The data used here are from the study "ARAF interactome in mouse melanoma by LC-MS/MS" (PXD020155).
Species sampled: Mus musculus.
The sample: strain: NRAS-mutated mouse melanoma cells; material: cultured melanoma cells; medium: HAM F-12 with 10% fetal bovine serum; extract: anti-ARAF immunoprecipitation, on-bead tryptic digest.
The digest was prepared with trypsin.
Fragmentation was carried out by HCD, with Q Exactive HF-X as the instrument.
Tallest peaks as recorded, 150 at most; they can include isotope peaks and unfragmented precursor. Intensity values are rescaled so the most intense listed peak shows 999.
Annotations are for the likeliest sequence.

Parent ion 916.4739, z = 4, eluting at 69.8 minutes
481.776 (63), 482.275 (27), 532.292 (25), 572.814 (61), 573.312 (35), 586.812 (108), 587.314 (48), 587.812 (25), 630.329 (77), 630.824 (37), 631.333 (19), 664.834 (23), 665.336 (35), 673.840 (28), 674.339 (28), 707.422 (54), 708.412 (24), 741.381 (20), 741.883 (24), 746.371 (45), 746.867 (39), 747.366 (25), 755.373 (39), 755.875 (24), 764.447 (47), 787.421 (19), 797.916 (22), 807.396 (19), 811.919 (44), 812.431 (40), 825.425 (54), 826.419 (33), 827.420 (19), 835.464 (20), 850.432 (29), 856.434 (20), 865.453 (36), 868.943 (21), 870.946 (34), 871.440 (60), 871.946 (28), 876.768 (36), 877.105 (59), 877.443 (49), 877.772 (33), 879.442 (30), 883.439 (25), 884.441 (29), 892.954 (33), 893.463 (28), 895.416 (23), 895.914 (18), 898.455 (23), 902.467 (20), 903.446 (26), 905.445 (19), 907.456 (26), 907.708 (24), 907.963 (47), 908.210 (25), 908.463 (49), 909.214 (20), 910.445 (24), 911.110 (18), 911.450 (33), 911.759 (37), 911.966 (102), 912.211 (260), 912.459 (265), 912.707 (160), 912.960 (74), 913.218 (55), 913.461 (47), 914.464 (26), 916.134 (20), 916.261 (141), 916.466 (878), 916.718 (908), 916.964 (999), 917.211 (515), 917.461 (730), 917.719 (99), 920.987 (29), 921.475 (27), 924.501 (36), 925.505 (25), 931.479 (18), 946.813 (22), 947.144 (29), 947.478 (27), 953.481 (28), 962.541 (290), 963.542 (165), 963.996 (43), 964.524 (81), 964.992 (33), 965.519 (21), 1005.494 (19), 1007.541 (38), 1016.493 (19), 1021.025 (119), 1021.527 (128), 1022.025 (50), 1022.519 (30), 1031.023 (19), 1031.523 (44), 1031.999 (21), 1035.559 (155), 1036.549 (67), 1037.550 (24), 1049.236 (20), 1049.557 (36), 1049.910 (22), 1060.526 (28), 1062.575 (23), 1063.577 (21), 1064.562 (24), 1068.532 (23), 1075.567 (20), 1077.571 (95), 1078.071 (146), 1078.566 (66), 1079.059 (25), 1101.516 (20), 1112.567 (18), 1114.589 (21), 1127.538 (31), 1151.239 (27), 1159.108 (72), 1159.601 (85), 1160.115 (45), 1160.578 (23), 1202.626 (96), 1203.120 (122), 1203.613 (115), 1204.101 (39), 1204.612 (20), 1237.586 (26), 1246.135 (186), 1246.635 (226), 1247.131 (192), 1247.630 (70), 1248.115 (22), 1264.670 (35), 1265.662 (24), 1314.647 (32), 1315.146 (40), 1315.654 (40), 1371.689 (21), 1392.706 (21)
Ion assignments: 586.812 (b11(2+)); 587.314 (b11(2+) iso1); 587.812 (b11(2+) iso2); 630.329 (b12(2+)); 664.834 (b13-H2O(2+)); 665.336 (b13-NH3(2+)); 673.840 (b13(2+)); 674.339 (b13(2+) iso1); 746.371 (b14-H2O(2+)); 746.867 (b14-H2O(2+) iso1); 747.366 (b14-H2O(2+) iso2); 755.373 (b14(2+)); 755.875 (b14(2+) iso1); 807.396 (b8-H2O); 811.919 (b15(2+)); 825.425 (b8); 865.453 (y8-NH3); 868.943 (b16(2+)); 870.946 (y15(2+)); 871.440 (y15(2+) iso1); 871.946 (y15(2+) iso2); 876.768 (y23(3+)); 877.105 (y23(3+) iso1); 877.443 (y23(3+) iso2); 877.772 (y23(3+) iso3); 903.446 (b17-H2O(2+)); 905.445 (b9-NH3); 911.966 (p-H2O(4+)); 912.211 (p-NH3(4+)); 912.459 (b17(2+)); 912.960 (b17(2+) iso1); 913.461 (b17(2+) iso2); 946.813 (y25(3+)); 947.144 (y25(3+) iso1); 947.478 (y25(3+) iso2); 953.481 (b18-NH3(2+)); 963.996 (y17(2+)); 1021.025 (y18(2+)); 1021.527 (y18(2+) iso1); 1022.025 (y18(2+) iso2); 1022.519 (y18(2+) iso3); 1035.559 (b10); 1068.532 (y10); 1077.571 (y19(2+)); 1078.071 (y19(2+) iso1); 1078.566 (y19(2+) iso2); 1079.059 (y19(2+) iso3); 1159.108 (y20(2+)); 1159.601 (y20(2+) iso1); 1202.626 (y21(2+)); 1203.120 (y21(2+) iso1); 1203.613 (y21(2+) iso2); 1246.135 (y22(2+)); 1246.635 (y22(2+) iso1); 1247.131 (y22(2+) iso2); 1247.630 (y22(2+) iso3); 1314.647 (y23(2+)); 1315.146 (y23(2+) iso1); 1315.654 (y23(2+) iso2)
Proposed peptide: GRPEQLGSPLHSSYLNSVFQLQRGEALSSSVYR (0.90)
Modified residues: none
Monoisotopic mass: 3661.8601 Da
Precursor error: +1.7 ppm
Bonds covered: 11 of 32
Organism: Mus musculus
Order taken from the database: G1-S8, P9-L10, F19-R23, G24-R33